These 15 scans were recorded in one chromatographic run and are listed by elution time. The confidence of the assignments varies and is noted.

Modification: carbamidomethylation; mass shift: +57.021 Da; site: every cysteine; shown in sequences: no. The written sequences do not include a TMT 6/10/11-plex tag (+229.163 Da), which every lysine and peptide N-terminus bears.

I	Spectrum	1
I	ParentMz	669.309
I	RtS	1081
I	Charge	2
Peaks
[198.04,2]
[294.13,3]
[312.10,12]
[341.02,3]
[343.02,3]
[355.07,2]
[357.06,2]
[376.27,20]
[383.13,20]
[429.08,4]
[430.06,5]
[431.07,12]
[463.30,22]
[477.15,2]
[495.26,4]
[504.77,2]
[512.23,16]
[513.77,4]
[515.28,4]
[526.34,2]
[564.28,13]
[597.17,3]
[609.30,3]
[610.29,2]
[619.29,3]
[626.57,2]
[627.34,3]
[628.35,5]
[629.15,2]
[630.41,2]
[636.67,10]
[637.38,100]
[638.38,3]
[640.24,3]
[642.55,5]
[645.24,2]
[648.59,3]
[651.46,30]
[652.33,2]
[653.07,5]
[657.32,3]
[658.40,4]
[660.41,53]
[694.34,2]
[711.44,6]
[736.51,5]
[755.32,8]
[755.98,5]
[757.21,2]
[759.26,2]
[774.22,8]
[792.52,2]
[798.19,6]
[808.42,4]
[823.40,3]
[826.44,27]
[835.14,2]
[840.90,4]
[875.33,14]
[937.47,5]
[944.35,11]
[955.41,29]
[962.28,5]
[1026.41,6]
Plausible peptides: none found

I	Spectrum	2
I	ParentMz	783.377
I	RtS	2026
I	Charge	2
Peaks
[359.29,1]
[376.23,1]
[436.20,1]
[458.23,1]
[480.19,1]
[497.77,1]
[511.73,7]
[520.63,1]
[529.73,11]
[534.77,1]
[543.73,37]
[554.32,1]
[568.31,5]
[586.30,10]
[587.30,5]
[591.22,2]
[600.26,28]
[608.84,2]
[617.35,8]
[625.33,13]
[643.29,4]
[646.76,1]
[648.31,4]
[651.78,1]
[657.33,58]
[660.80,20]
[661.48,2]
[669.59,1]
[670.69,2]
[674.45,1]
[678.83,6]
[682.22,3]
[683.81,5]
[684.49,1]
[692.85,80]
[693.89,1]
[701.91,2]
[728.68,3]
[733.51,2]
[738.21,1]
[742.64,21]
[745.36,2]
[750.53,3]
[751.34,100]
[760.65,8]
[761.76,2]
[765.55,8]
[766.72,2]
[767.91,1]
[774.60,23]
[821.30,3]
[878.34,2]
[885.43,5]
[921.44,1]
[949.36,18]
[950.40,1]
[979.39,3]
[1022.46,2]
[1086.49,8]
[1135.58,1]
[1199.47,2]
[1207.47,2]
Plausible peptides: no confident match

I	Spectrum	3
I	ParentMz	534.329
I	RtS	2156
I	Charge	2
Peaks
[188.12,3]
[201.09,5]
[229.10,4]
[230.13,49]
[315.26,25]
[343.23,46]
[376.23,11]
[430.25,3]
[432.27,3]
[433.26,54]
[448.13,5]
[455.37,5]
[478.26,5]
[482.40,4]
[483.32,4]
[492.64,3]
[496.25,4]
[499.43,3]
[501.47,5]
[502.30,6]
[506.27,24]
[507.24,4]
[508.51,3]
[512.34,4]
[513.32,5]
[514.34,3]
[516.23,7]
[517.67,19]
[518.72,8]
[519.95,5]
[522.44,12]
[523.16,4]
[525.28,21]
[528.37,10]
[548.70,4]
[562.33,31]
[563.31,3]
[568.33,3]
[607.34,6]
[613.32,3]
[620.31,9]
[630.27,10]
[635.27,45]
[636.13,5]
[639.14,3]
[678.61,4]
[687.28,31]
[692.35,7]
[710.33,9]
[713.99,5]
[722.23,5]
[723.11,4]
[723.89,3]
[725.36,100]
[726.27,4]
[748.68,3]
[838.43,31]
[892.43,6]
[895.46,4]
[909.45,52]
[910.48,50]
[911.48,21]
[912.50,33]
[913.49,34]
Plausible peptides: unknown

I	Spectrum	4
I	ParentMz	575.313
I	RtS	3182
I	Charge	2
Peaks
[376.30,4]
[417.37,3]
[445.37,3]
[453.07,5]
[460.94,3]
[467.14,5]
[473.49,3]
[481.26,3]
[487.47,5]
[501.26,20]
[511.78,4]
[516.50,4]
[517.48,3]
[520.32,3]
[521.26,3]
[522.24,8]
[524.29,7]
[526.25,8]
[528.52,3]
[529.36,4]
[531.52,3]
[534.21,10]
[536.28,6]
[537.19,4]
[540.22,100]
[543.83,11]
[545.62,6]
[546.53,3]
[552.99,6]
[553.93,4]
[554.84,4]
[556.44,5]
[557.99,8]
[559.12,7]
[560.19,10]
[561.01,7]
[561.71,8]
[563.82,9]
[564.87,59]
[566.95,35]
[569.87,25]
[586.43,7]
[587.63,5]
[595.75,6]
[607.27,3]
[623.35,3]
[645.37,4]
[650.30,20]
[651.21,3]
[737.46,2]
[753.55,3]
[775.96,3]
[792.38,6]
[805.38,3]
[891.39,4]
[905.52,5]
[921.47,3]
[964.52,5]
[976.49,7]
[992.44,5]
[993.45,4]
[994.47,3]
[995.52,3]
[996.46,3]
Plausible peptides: no reliable match

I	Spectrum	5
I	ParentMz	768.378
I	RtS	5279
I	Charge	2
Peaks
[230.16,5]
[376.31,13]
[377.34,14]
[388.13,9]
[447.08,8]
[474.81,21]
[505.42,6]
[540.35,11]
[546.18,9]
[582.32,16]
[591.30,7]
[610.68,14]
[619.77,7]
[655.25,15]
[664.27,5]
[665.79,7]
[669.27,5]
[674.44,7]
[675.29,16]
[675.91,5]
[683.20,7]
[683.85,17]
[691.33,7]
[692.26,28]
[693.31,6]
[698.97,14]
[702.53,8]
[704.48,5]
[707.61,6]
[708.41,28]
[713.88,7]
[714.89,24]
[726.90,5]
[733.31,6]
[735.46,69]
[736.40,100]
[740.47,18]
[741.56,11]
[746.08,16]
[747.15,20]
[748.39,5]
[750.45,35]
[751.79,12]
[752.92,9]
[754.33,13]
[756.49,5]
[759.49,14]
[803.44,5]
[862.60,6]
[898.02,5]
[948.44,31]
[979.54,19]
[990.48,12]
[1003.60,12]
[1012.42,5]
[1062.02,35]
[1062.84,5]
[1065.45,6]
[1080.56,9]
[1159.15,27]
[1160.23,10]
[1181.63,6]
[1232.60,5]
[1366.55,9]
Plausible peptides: no peptide assigned

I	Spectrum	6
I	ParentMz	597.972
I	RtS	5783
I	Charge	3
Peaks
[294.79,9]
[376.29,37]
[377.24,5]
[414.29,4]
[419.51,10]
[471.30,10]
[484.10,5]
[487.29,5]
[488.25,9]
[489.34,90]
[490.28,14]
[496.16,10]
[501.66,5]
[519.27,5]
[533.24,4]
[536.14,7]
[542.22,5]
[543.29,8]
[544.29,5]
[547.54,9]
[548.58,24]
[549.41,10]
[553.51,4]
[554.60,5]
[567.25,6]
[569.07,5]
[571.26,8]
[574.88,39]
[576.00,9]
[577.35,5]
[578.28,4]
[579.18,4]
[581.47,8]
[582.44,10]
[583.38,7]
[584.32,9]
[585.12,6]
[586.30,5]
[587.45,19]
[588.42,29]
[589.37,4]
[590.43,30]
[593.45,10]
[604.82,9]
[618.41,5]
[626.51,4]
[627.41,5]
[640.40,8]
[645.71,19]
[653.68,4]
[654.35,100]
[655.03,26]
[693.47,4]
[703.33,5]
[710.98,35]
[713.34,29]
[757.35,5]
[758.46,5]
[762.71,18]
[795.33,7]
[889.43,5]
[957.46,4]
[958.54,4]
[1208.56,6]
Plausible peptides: no peptide assigned

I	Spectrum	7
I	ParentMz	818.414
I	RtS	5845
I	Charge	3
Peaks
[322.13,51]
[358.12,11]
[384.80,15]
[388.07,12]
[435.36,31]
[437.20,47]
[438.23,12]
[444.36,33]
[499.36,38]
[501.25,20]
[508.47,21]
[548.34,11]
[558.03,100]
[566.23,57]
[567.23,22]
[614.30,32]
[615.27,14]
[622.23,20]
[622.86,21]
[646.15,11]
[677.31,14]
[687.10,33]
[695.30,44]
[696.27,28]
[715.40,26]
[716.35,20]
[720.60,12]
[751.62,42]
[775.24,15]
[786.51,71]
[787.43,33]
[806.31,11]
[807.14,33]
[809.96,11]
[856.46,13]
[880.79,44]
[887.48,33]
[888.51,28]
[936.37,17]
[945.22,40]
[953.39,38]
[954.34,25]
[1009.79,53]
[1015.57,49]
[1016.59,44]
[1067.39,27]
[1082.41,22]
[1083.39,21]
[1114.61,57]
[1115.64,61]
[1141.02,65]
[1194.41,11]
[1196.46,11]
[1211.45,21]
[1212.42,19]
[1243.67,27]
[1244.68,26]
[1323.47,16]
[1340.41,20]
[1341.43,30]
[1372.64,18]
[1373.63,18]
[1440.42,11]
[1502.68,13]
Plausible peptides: no confident match

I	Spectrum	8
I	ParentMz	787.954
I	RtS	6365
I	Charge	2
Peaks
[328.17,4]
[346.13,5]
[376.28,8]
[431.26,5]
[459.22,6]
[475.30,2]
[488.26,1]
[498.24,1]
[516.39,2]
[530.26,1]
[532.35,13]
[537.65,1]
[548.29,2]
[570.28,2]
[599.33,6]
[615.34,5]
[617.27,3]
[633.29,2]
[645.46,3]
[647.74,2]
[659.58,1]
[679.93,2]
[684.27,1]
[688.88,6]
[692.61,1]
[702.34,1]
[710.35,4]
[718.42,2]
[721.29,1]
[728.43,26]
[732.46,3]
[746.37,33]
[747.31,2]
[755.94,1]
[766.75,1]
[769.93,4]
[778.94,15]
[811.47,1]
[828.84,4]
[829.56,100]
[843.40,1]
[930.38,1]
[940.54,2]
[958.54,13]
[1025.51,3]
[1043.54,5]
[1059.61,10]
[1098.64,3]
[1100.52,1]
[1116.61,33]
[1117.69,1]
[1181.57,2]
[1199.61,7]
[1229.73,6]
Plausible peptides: unknown

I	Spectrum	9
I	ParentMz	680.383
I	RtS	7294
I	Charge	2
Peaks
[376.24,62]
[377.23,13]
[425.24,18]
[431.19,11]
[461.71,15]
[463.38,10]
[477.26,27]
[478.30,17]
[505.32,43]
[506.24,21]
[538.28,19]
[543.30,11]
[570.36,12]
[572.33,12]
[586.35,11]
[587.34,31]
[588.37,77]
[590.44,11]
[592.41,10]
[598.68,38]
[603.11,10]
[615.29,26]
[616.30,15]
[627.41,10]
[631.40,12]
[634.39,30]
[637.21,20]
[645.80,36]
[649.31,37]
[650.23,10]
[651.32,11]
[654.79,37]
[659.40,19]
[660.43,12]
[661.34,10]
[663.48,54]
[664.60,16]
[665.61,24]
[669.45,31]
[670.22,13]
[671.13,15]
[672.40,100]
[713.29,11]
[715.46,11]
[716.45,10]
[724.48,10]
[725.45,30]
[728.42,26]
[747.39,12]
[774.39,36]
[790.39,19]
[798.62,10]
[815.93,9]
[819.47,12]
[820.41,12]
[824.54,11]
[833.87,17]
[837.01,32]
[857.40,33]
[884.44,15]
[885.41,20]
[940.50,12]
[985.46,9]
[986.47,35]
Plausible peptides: unassigned

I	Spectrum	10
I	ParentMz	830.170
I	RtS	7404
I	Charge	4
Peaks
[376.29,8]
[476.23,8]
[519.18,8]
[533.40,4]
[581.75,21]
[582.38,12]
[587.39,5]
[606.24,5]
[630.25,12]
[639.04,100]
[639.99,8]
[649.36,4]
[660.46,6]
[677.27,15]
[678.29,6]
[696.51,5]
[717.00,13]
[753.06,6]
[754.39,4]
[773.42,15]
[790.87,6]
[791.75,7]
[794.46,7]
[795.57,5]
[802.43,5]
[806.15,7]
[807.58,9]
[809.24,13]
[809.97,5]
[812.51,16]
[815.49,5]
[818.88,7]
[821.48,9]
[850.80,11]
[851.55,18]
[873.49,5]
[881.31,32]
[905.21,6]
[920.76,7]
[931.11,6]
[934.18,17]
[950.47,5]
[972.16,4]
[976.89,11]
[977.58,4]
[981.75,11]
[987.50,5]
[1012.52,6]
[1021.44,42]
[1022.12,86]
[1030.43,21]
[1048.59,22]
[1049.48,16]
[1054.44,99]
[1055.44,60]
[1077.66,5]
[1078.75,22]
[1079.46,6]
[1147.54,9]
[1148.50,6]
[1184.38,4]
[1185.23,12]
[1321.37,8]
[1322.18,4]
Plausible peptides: unknown

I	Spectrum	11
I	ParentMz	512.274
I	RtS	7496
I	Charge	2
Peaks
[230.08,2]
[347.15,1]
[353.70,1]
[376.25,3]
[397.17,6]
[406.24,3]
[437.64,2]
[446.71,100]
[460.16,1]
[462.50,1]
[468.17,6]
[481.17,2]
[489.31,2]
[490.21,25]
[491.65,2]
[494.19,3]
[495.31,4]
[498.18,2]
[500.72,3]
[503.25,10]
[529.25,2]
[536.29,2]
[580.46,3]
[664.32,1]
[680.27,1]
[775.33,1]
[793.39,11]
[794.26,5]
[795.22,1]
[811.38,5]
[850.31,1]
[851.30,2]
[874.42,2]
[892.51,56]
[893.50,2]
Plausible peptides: not identified

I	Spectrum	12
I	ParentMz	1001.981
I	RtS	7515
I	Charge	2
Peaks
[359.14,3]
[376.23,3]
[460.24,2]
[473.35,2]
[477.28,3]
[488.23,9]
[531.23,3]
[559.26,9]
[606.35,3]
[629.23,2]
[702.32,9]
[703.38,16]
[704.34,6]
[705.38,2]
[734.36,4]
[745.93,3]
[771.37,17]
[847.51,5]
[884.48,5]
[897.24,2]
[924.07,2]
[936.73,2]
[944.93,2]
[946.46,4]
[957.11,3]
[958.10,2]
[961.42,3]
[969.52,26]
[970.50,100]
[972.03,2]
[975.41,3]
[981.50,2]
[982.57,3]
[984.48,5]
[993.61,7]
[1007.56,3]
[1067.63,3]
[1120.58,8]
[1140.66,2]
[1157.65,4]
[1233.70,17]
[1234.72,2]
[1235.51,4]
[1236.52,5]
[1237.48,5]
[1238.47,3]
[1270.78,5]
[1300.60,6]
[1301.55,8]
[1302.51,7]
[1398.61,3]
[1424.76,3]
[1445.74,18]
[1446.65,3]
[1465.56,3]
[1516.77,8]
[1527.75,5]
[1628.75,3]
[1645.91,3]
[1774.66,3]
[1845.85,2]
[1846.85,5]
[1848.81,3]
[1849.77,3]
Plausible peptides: no confident match

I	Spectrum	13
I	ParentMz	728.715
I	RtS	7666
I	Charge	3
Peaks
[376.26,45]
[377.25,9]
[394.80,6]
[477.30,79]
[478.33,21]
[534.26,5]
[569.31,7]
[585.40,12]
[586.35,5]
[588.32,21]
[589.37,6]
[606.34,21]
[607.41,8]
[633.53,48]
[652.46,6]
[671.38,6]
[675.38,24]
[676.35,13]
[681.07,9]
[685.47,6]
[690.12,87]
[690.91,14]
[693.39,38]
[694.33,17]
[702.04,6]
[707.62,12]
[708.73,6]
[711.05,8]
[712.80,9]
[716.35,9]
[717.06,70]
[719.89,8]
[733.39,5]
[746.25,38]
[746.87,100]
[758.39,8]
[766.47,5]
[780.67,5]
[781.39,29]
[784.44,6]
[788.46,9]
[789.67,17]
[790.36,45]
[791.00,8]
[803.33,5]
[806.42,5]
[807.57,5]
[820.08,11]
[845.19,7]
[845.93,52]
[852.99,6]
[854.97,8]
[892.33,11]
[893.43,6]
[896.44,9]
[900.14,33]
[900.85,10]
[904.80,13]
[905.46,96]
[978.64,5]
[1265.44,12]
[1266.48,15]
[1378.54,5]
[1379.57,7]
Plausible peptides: {"QQVFCDEELLSETK": 0.99}
Mods: only the fixed ones; Intensity explained: 48%; Residues whose order the peaks leave open: Q1-V3, F4-C5, D6-E8
Peak assignments: 690.12: b(9)++, 477.30: y(2), 633.53: b(8)++, 376.26: y(1), 790.36: b(11)++, 746.25: b(10)++, 693.39: y(4), 675.38: y(4)-H2O, 606.34: y(3), 588.32: y(3)-H2O, 478.33: y(2) isotope, 694.33: y(4) isotope, 904.80: b(13)++ or y(13)-H2O++, 585.40: b(3), 1265.44: b(8), 892.33: b(5), 377.25: y(1) isotope, 681.07: b(9)-H2O++, 788.46: y(5)-H2O, 607.41: y(3) isotope, 893.43: b(5) isotope, 586.35: b(3) isotope, 806.42: y(5), 1378.54: b(9)

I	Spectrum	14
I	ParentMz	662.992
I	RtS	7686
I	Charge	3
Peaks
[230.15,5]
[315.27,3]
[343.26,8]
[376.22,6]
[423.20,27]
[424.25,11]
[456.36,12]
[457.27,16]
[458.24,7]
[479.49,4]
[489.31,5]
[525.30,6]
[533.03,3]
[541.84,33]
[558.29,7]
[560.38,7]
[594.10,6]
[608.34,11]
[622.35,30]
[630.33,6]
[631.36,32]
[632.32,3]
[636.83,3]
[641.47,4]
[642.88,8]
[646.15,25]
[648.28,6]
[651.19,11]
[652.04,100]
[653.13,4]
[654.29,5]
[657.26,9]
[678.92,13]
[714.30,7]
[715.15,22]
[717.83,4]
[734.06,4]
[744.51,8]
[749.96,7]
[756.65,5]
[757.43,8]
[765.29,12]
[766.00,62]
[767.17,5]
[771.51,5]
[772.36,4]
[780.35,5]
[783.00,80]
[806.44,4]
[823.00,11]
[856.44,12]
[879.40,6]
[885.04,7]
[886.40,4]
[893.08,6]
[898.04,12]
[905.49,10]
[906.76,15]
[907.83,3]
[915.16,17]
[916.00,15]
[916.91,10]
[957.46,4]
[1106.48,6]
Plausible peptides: unidentified

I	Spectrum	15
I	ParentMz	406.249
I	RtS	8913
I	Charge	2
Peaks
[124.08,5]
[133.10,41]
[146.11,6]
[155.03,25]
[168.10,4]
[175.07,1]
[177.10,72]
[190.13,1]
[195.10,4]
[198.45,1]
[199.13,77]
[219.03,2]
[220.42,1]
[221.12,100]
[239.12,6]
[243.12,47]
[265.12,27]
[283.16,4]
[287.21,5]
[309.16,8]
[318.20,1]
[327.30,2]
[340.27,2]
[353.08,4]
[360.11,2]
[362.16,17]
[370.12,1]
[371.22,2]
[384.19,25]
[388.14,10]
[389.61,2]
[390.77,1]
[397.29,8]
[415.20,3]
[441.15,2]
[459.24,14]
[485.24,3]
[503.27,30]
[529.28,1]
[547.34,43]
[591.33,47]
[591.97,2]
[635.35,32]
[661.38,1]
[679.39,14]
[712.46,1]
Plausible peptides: no peptide assigned

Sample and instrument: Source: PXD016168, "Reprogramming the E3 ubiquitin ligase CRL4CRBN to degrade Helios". The sample under study is from Homo sapiens. Urea lysis, reduction/alkylation, methanol/chloroform precipitation, LysC/trypsin digestion, TMT 11-plex labelling, high-pH reversed-phase fractionation into 24 pooled fractions; nanoLC 190 min gradient on Orbitrap Fusion Lumos. Enzyme used for proteolysis: trypsin. Spectra were acquired by CID fragmentation; the instrument was Orbitrap Fusion Lumos. Fragment m/z values are accurate only to about 0.5.